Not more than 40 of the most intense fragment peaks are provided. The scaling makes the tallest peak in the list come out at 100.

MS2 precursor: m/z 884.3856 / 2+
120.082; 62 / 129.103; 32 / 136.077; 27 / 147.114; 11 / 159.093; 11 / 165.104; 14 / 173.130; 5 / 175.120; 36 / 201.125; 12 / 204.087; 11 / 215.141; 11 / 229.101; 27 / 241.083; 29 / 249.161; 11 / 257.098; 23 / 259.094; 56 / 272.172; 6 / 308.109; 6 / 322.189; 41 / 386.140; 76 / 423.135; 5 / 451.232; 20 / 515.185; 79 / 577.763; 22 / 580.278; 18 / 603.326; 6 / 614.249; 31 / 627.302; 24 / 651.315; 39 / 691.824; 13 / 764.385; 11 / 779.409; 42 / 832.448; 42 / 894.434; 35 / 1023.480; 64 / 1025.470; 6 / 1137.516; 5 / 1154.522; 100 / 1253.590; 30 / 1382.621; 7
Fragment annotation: 175.120 y1 +R | 322.189 y2 +F | 451.232 y3 +E | 580.278 y4 +E | 651.315 y5 +A | 779.409 y6 +K | 894.434 y7 +D | 1023.480 y8 +E | 1154.522 y9 +M | 577.763 y9^2 | 1253.590 y10 +V | 627.302 y10^2 | 1382.621 y11 +E | 691.824 y11^2 | 257.098 b2 +C(+39.99)I | 386.140 b3 +E | 515.185 b4 +E | 614.249 b5 +V | 229.101 a2 | 241.083 internal-EE-H2O | 259.094 internal-EE | 120.082 F immonium
Proposed peptide: C(+39.99)IEEVMEDKAEEFR
Probability correct: 75%
Other possibilities: other (25%)
Measured neutral mass: 1766.757 Da

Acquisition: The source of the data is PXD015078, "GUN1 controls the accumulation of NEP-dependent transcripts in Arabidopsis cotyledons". Organism of origin: Arabidopsis thaliana. Sample details: strain: Col-0; genotype: wild type; material: seedlings (cotyledons); treatment: lincomycin; time: 6 days after sowing; extract: soluble protein fraction. Protein digestion was performed with trypsin. Spectra were acquired on Q Exactive.